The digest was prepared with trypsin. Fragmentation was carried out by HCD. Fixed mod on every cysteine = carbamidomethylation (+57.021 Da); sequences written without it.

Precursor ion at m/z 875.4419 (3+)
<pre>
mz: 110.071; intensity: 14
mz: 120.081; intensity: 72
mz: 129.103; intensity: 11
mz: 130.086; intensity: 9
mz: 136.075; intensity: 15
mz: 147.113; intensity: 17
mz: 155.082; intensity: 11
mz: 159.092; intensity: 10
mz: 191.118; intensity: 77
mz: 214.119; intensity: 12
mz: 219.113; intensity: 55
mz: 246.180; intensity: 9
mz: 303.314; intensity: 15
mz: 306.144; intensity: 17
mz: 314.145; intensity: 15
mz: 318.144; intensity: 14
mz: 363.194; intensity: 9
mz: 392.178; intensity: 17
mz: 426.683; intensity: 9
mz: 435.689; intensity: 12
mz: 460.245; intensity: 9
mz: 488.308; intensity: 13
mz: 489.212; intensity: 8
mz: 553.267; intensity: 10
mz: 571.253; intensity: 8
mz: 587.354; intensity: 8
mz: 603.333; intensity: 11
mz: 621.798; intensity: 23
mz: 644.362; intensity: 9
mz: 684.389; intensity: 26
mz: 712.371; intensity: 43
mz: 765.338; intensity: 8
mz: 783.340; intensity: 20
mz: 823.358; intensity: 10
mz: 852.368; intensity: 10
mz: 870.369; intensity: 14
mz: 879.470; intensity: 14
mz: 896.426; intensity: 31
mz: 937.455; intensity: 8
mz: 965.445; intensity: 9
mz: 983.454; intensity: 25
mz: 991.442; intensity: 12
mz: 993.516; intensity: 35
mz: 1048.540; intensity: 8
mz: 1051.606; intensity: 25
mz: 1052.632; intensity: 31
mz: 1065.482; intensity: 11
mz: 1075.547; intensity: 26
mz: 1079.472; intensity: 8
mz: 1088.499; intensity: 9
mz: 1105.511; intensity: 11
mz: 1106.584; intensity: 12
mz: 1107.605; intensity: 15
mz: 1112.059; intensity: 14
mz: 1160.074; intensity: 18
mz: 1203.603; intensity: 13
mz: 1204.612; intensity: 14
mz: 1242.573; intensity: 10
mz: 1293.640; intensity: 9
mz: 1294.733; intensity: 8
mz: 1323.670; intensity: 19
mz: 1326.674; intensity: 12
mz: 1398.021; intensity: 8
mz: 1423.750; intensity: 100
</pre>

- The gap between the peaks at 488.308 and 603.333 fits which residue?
  The spacing comes out at 115.025. That corresponds to aspartate (D), residue mass 115.027.

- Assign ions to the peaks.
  {"147.113": "y_1", "246.180": "y_2", "488.308": "y_4", "603.333": "y_5", "879.470": "y_7", "993.516": "y_8", "1326.674": "y_11", "1423.750": "y_12", "712.371": "y_12^2", "1160.074": "y_20^2", "1203.603": "y_21^2", "219.113": "b_2", "306.144": "b_3", "765.338": "b_7", "1088.499": "b_10", "129.103": "y_1-18", "130.086": "y_1-17", "191.118": "a_2", "155.082": "int. PG", "318.144": "int. PGY", "392.178": "int. YLD", "110.071": "imm(H)", "120.081": "imm(F)", "136.075": "imm(Y)"}

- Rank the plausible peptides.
  AFSPTCTVSHIPGYINYLDELVK (confidence 99%)

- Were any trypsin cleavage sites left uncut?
  There are none.

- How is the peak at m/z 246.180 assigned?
  The m/z 246.180 peak is y_2, meaning the last 2 residues (VK), charge 1+.

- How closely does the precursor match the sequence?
  The expected m/z is 875.4404, making the error +1.8 ppm.

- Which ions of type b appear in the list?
  b2, b3, b7 and b10.